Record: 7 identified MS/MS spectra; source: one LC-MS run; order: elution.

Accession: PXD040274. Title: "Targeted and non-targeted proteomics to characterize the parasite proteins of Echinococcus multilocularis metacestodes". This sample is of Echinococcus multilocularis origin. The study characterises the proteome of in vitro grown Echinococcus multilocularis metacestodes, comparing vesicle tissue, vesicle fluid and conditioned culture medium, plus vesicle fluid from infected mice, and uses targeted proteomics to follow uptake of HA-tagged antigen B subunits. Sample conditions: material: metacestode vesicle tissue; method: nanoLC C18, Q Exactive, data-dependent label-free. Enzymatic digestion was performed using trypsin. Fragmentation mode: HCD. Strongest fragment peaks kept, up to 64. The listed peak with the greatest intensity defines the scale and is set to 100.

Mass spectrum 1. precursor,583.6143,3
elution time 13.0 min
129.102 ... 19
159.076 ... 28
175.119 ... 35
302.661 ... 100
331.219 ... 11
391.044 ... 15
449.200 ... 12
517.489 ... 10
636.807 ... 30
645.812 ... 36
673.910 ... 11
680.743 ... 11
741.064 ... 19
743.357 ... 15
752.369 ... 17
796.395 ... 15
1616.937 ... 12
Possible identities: {"TGSGGVASESEANRDRR": "highly likely, 90%"}
Formula: C66H113N27O29 | Explained intensity: 43% | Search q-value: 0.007 | Source protein: Splicing factor 3a subunit 2 (EmuJ_000414400, A0A068Y433)
Assignments: 175.119 = y1 | 331.219 = y2 | 645.812 = y11^2 | 752.369 = y14^2 | 159.076 = b2 | 636.807 = y11-H2O^2 | 743.357 = y14-H2O^2

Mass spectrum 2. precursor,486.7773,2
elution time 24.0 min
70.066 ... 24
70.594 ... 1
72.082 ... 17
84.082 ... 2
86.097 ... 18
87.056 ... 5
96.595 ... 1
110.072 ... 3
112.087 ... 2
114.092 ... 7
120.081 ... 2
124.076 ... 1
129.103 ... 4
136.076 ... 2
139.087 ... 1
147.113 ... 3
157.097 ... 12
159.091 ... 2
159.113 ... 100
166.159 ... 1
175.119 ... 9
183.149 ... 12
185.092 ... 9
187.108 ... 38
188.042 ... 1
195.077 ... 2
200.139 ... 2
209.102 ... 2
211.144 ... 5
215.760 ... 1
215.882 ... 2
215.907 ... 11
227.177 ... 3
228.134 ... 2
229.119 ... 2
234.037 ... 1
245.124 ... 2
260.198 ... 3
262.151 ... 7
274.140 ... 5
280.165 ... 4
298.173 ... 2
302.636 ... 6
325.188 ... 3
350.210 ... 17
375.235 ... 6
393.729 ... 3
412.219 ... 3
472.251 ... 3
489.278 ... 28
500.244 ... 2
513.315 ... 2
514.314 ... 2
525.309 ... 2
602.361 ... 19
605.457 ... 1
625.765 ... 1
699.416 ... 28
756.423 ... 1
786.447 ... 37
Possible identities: {"SVSPLNISR": "almost certain, 99%"}
Formula: C41H73N13O14 | Explained intensity: 85% | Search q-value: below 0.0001 | Source protein: Lamin dm0 (EmuJ_000973500, A0A068YB74)
Assignments: 175.119 = y1 | 262.151 = y2 | 375.235 = y3 | 489.278 = y4 | 602.361 = y5 | 699.416 = y6 | 350.210 = y6^2 | 786.447 = y7 | 393.729 = y7^2 | 187.108 = b2 | 274.140 = b3 | 245.124 = y2-NH3 | 472.251 = y4-NH3 | 159.113 = a2 | 157.097 = int(SP-CO) | 183.149 = int(PL-CO) | 185.092 = int(SP) | 200.139 = int(LN-CO) | 211.144 = int(PL) | 228.134 = int(LN) | 280.165 = int(SPL-H2O) | 298.173 = int(SPL) | 325.188 = int(PLN) | 412.219 = int(SPLN) | 70.066 = Imm-P | 72.082 = Imm-V | 86.097 = Imm-L/I | 87.056 = Imm-N | 112.087 = Imm-R-NH3

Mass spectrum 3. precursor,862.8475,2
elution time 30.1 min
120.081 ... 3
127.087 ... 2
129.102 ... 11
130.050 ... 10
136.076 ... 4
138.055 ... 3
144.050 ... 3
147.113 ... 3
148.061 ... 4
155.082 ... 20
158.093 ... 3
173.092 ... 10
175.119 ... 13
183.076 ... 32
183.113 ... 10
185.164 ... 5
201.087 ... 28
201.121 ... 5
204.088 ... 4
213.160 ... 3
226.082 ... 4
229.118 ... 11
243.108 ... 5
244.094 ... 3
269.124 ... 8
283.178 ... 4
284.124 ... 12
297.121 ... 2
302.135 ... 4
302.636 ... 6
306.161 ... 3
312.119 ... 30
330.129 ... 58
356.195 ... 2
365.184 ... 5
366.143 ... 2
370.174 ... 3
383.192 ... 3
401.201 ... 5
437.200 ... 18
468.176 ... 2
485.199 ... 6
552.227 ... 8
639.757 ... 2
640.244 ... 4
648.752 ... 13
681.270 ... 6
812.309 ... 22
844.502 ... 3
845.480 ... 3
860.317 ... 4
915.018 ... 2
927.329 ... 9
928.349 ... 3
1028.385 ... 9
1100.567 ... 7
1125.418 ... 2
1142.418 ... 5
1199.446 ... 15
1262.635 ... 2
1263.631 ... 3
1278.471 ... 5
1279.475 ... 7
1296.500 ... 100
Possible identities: {"EAEVPGNTDMEDMMR": "almost certain, 99%"}
Formula: C67H109N19O28S3 | Explained intensity: 74% | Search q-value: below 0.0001
Assignments: 175.119 = y1 | 306.161 = y2 | 437.200 = y3 | 552.227 = y4 | 681.270 = y5 | 812.309 = y6 | 927.329 = y7 | 1028.385 = y8 | 1142.418 = y9 | 1199.446 = y10 | 1296.500 = y11 | 648.752 = y11^2 | 201.087 = b2 | 330.129 = b3 | 158.093 = y1-NH3 | 1279.475 = y11-NH3 | 640.244 = y11-NH3^2 | 183.076 = b2-H2O | 312.119 = b3-H2O | 173.092 = a2 | 302.135 = a3 | 127.087 = int(PG-CO) | 155.082 = int(PG) | 229.118 = int(EV) | 269.124 = int(PGN) | 370.174 = int(PGNT) | 383.192 = int(EVPG) | 485.199 = int(PGNTD)

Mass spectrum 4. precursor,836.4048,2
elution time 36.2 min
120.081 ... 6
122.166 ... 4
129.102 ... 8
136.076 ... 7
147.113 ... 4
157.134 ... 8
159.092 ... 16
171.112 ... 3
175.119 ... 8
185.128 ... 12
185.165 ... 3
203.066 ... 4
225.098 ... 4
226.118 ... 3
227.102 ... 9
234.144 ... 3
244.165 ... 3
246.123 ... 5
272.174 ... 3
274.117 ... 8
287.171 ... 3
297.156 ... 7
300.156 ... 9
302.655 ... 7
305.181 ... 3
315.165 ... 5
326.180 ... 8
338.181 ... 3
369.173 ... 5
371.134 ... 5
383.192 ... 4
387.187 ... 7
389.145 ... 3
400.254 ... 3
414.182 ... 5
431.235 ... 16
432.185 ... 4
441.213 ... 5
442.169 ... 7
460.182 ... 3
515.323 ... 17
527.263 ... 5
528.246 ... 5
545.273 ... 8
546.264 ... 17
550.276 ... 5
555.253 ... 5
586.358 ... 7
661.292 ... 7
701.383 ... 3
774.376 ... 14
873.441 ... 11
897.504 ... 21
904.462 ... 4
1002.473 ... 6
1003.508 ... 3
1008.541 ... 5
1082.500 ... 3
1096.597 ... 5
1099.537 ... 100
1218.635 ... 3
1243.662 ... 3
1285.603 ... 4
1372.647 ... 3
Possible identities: {"IADSWPEVLDDANAR": "almost certain, 99%"}
Formula: C72H110N20O26 | Explained intensity: 59% | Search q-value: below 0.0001 | Source protein: L-threonine 3-dehydrogenase, mitochondrial (EmuJ_000511900, A0A068Y017)
Assignments: 175.119 = y1 | 431.235 = y4 | 546.264 = y5 | 661.292 = y6 | 774.376 = y7 | 873.441 = y8 | 1002.473 = y9 | 1099.537 = y10 | 550.276 = y10^2 | 1285.603 = y11 | 1372.647 = y12 | 185.128 = b2 | 300.156 = b3 | 387.187 = b4 | 528.246 = y5-H2O | 1082.500 = y10-NH3 | 369.173 = b4-H2O | 555.253 = b5-H2O | 157.134 = a2 | 203.066 = int(DS) | 227.102 = int(PE) | 246.123 = int(SW-CO) | 274.117 = int(SW) | 371.134 = int(DSW-H2O) | 389.145 = int(DSW) | 460.182 = int(ADSW) | 159.092 = Imm-W

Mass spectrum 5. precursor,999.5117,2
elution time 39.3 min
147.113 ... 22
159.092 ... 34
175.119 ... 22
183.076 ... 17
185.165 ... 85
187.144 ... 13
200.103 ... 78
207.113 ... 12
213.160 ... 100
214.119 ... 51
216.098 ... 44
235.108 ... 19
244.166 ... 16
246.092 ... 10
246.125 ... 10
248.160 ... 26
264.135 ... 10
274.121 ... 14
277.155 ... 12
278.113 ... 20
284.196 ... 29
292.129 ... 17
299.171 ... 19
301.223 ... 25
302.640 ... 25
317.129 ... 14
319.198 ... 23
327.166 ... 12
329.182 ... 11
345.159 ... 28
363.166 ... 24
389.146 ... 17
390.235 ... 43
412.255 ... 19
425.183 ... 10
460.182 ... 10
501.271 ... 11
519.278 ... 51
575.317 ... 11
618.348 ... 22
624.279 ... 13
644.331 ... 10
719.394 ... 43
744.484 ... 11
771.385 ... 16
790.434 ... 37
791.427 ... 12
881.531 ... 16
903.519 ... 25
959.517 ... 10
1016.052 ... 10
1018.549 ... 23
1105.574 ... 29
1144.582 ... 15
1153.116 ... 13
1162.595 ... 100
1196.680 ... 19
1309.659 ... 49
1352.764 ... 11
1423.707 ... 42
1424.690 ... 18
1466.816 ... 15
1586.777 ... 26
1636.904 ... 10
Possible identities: {"LVAQYNFGSDLATVEAATK": "almost certain, 99%"}
Formula: C89H140N22O30 | Explained intensity: 63% | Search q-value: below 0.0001 | Source protein: Spectrin beta chain (EmuJ_000849000, A0A068YF82)
Assignments: 147.113 = y1 | 248.160 = y2 | 319.198 = y3 | 390.235 = y4 | 519.278 = y5 | 618.348 = y6 | 719.394 = y7 | 790.434 = y8 | 903.519 = y9 | 1018.549 = y10 | 1105.574 = y11 | 1162.595 = y12 | 1309.659 = y13 | 1423.707 = y14 | 1586.777 = y15 | 213.160 = b2 | 284.196 = b3 | 412.255 = b4 | 575.317 = b5 | 501.271 = y5-H2O | 1144.582 = y12-H2O | 185.165 = a2 | 200.103 = int(AQ) | 264.135 = int(QY-CO) | 278.113 = int(YN) | 292.129 = int(QY) | 299.171 = int(VAQ) | 363.166 = int(AQY) | 425.183 = int(YNF)

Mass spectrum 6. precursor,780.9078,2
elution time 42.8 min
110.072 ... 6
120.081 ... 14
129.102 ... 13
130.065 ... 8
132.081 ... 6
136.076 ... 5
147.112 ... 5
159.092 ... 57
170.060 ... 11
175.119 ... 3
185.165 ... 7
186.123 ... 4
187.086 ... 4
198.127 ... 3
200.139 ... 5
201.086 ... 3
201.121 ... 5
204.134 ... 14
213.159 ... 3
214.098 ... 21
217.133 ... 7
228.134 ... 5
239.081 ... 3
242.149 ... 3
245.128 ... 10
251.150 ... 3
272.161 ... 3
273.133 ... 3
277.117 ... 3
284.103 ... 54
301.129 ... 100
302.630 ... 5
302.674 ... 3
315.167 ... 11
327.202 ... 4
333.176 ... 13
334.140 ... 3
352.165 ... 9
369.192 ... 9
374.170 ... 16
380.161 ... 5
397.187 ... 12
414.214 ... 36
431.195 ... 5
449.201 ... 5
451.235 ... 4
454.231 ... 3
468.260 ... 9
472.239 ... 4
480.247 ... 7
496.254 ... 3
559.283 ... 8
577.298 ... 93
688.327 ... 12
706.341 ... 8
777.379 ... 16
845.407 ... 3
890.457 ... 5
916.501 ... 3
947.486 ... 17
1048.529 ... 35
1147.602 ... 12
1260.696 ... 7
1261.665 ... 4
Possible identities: {"WNLVTGLAEPFEGK": "almost certain, 99%"}
Formula: C73H109N17O21 | Explained intensity: 82% | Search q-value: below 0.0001 | Source protein: Actin interacting protein 1 (EmuJ_000994400, A0A068YBR6)
Assignments: 147.112 = y1 | 204.134 = y2 | 333.176 = y3 | 480.247 = y4 | 577.298 = y5 | 706.341 = y6 | 777.379 = y7 | 890.457 = y8 | 947.486 = y9 | 1048.529 = y10 | 1147.602 = y11 | 1260.696 = y12 | 301.129 = b2 | 414.214 = b3 | 129.102 = y1-H2O | 186.123 = y2-H2O | 315.167 = y3-H2O | 559.283 = y5-H2O | 688.327 = y6-H2O | 284.103 = b2-NH3 | 397.187 = b3-NH3 | 496.254 = b4-NH3 | 273.133 = a2 | 185.165 = int(LV-CO) | 200.139 = int(NL-CO) | 201.086 = int(AE) | 213.159 = int(LV) | 217.133 = int(PF-CO) | 228.134 = int(NL) | 242.149 = int(GLA) | 245.128 = int(PF) | 272.161 = int(TGL) | 277.117 = int(FE) | 327.202 = int(NLV) | 334.140 = int(FEG) | 374.170 = int(EPF) | 431.195 = int(PFEG) | 120.081 = Imm-F | 159.092 = Imm-W

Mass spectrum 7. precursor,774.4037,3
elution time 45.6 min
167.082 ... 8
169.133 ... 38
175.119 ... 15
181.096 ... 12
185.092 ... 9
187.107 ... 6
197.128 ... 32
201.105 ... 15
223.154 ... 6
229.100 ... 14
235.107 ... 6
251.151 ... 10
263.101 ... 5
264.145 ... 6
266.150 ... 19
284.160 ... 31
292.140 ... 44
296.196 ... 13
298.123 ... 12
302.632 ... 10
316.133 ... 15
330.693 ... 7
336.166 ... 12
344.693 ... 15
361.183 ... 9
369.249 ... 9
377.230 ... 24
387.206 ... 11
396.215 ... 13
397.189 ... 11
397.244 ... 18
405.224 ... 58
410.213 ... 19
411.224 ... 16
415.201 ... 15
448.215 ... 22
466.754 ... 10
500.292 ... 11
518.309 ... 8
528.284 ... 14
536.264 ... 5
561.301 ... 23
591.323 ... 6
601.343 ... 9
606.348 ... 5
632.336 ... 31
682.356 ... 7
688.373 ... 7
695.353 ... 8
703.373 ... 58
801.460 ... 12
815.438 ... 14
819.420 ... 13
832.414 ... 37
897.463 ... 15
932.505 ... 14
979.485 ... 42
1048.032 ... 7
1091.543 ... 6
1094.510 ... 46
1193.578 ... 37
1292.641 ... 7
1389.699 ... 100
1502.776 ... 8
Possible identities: {"MPSVIPGHLPVVDFEAALSGER": "almost certain, 99%"}
Formula: C104H165N27O31S | Explained intensity: 86% | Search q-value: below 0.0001 | Source protein: Lipase maturation factor (EmuJ_000995800, A0A068YFY9)
Assignments: 175.119 = y1 | 361.183 = y3 | 181.096 = y3^2 | 448.215 = y4 | 561.301 = y5 | 632.336 = y6 | 703.373 = y7 | 832.414 = y8 | 979.485 = y9 | 1094.510 = y10 | 1193.578 = y11 | 1292.641 = y12 | 1389.699 = y13 | 695.353 = y13^2 | 1502.776 = y14 | 897.463 = y17^2 | 229.100 = b2 | 316.133 = b3 | 415.201 = b4 | 528.284 = b5 | 682.356 = b7 | 819.420 = b8 | 410.213 = b8^2 | 932.505 = b9 | 466.754 = b9^2 | 298.123 = b3-H2O | 397.189 = b4-H2O | 201.105 = a2 | 387.206 = a4 | 500.292 = a5 | 167.082 = int(PS-H2O) | 169.133 = int(PV-CO) | 185.092 = int(PS) | 187.107 = int(SV) | 197.128 = int(PV) | 223.154 = int(HL-CO) | 235.107 = int(DF-CO) | 251.151 = int(HL) | 263.101 = int(DF) | 266.150 = int(PSV-H2O) | 284.160 = int(PSV) | 292.140 = int(PGH) | 296.196 = int(PVV) | 397.244 = int(PSVI) | 405.224 = int(IPGH) | 411.224 = int(PVVD) | 601.343 = int(PGHLPV)